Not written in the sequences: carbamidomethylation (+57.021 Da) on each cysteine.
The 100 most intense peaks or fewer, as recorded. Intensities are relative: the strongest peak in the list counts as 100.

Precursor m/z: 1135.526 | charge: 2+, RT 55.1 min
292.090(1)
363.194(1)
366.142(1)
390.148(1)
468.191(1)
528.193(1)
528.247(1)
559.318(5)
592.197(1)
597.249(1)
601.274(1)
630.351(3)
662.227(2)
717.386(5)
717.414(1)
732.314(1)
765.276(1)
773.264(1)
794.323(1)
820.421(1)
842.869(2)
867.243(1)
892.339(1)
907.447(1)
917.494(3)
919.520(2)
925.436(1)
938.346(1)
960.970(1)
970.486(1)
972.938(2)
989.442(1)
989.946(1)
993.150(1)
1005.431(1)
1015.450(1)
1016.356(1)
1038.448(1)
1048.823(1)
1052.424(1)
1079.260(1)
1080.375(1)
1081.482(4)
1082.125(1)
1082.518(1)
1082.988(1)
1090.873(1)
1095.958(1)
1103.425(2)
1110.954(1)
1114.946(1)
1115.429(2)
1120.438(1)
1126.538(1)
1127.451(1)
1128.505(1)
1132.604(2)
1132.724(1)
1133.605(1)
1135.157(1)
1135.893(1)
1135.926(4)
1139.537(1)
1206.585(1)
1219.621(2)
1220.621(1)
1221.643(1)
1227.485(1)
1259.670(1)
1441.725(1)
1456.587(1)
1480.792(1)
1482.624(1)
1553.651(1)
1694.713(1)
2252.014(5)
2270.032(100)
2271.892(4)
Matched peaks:
precursor 2270.03
y5 559.32
y7 717.39
y6 630.35
y9 917.49
y11 1132.60
y12 1219.62
b7 662.23
y11 M+1 1133.61
y12 M+1 1220.62
b9 938.35
y3 363.19
b8-H2O 773.26
b17-NH3 1694.71
b15 1553.65
b11-H2O 1120.44
Candidate peptides:
* ASGEDSDEFISSQTVSAPVTSR, 90%
Mods: none; Molecular formula: C93H148N26O40; Calculated mass: 2269.0346 Da; Bonds covered: 9 of 21; Precursor neutral mass: 2269.037 Da

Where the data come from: Proteolysis was carried out with trypsin. The instrument in this experiment was timsTOF Pro.